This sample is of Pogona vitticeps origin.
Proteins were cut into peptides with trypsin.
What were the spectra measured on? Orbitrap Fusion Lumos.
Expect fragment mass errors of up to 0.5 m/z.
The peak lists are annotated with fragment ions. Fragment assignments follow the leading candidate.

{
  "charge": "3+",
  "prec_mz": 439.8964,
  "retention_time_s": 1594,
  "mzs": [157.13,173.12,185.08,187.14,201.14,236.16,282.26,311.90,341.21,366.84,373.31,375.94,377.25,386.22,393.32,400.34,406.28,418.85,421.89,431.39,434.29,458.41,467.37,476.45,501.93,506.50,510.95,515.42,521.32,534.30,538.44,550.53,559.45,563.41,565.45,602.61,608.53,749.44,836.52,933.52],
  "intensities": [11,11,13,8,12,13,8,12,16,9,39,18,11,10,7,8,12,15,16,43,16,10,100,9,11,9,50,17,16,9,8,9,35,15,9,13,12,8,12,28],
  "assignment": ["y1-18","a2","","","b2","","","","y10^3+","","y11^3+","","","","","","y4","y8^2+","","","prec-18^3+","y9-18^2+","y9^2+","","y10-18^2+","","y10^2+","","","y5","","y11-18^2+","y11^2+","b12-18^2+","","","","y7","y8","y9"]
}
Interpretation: LSPSPSSQKSGSR (prob. 99%)
Modified residues: none
Elemental formula: C53H92N18O21
Monoisotopic mass: 1316.6684 Da
Error: -0.8 ppm
Backbone bonds with an ion: 7 of 12
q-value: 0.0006
Neutral mass: 1316.667 Da
Order not fixed by the main ion series: L1-S2, S7-Q8, S10-R13